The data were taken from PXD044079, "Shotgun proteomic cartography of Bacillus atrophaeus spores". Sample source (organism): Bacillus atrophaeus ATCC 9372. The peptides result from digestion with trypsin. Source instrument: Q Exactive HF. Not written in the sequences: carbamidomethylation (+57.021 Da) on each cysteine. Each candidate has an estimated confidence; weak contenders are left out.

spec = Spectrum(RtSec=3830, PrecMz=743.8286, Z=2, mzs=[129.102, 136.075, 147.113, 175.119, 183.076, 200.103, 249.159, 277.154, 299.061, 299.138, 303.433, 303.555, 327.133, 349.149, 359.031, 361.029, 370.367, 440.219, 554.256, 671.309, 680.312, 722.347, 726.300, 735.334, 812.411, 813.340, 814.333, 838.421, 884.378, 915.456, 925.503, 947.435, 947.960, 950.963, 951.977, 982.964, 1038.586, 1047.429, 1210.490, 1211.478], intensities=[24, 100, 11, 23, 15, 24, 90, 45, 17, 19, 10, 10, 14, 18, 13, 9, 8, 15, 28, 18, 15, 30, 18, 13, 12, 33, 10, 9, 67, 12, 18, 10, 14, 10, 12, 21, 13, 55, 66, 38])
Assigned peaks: 136.08 -> immonium Y; 175.12 -> y1; 249.16 -> a2; 277.15 -> b2; 299.14 -> int YY-28; 327.13 -> int YY; 440.22 -> b3; 554.26 -> y4; 726.30 -> y6; 813.34 -> y7; 884.38 -> y8; 1047.43 -> y9; 1210.49 -> y10
Putative peptide: YIYYASGDSYER, probability 99%
Molecular formula: C68H91N15O23
Theoretical neutral mass: 1485.6412 Da
Backbone bonds with an ion: 7 of 11
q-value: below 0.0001
Protein's organism: Bacillus atrophaeus